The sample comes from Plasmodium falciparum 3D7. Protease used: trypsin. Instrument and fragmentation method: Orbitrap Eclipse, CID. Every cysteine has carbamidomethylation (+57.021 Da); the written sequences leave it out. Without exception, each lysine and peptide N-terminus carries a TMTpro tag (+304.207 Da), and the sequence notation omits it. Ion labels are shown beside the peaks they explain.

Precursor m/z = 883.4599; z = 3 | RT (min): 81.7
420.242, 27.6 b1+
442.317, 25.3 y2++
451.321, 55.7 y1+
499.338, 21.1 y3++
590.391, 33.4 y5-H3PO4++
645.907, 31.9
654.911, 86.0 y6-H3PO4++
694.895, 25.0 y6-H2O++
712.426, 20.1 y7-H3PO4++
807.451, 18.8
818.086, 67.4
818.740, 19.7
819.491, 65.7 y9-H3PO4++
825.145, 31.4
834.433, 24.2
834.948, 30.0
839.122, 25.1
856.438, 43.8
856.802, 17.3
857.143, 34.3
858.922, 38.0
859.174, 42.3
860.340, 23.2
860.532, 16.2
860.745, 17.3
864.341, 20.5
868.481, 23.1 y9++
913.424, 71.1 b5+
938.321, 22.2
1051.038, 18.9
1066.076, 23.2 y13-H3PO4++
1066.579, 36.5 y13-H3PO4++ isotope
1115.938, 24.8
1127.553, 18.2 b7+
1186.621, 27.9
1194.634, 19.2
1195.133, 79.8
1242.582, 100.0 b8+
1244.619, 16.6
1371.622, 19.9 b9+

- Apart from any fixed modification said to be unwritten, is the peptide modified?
  Yes, the following: phosphorylation on S11.

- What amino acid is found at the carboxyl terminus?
  The residue is lysine (K).

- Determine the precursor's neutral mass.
  The calculation (m/z − 1.00728) × 3 returns 2647.358 Da.

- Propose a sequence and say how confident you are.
  DNTYDTLDELS[Phospho]NKK
Confidence in the match: 99%

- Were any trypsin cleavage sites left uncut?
  1, after K13.

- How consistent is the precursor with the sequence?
  Error in ppm: +0.6 (calculated m/z 883.4594).

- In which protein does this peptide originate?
  RAVE complex protein Rav1 C-terminal domain-containing protein (PF3D7_0804500, A0A143ZZV5), residues 2486 to 2499.